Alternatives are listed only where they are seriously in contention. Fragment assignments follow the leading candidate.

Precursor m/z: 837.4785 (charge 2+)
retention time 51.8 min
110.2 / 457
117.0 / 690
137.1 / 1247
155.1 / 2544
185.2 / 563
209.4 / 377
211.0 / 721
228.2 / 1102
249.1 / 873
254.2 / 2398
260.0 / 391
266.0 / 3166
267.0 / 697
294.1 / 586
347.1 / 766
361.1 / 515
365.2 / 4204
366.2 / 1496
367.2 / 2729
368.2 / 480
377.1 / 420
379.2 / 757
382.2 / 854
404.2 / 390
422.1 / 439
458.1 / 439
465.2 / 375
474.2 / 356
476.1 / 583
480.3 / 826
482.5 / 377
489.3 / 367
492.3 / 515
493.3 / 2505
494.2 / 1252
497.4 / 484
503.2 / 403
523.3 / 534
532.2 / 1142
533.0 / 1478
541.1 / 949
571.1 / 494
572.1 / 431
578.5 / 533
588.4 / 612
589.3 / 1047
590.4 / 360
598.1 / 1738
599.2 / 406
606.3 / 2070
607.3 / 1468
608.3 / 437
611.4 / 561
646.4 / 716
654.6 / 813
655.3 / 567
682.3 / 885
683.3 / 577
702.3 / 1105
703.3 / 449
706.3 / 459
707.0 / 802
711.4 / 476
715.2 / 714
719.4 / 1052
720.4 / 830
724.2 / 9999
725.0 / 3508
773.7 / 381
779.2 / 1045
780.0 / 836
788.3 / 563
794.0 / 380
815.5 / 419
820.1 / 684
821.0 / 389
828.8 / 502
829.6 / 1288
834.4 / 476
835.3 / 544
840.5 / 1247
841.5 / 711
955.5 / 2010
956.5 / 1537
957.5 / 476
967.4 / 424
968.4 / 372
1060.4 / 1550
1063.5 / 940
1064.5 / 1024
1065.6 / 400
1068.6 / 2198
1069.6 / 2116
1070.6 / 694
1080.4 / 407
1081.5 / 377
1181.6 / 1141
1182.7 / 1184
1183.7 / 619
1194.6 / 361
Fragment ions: y1-H2O = 137.1; y1 = 155.1; b2-NH3 = 211.0; b2 = 228.2; y2 = 254.2; b3-H2O = 347.1; b3 = 365.2; b3 13C = 366.2; y3 = 367.2; y3 13C = 368.2; a4 = 465.2; b4-NH3 = 476.1; y4 = 480.3; b4 = 493.3; b10^2+ = 532.2; b5-H2O = 588.4; b5-NH3 = 589.3; b5-NH3 13C = 590.4; b5 = 606.3; y5 = 611.4; y6 = 682.3; b6 = 719.4; y13^2+ = 724.2; b7 = 834.4; y8 = 840.5; y8 13C = 841.5; y9 = 955.5; y9 13C = 956.5; b10 = 1063.5; y10 = 1068.6; y11 = 1181.6; b11 = 1194.6
Proposed sequence: VQHQLIDSAAMILVK(+8)
Confidence: 99%
Also possible: -
Modified residues: a heavy SILAC label on K15
Elemental formula: C68[13C]6H128N18[15N]2O21S
Theoretical neutral mass: 1672.9426 Da
Bond coverage: 12 of 14
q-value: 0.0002
Protein: 3-isopropylmalate dehydrogenase (LEU2, P04173)
Location: 219-233
Protein's organism: Saccharomyces cerevisiae
Order not shown by the fragments: V1-Q2, S8-A9

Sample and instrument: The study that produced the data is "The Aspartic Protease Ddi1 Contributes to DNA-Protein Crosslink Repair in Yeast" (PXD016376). Sample species: Saccharomyces cerevisiae. Chromatin pellets in 8 M urea, reduced/alkylated, Benzonase plus LysC then trypsin digestion, C18 desalting; 50 cm C18 nano-LC (nLC1000) on Orbitrap Fusion, HCD/EThcD fragmentation, ion-trap MS/MS, SILAC quantification. The sample: material: chromatin fraction. Proteins were digested with trypsin. Which instrument and fragmentation? Orbitrap Fusion and HCD. MS2 resolution: low (0.5 m/z tolerance).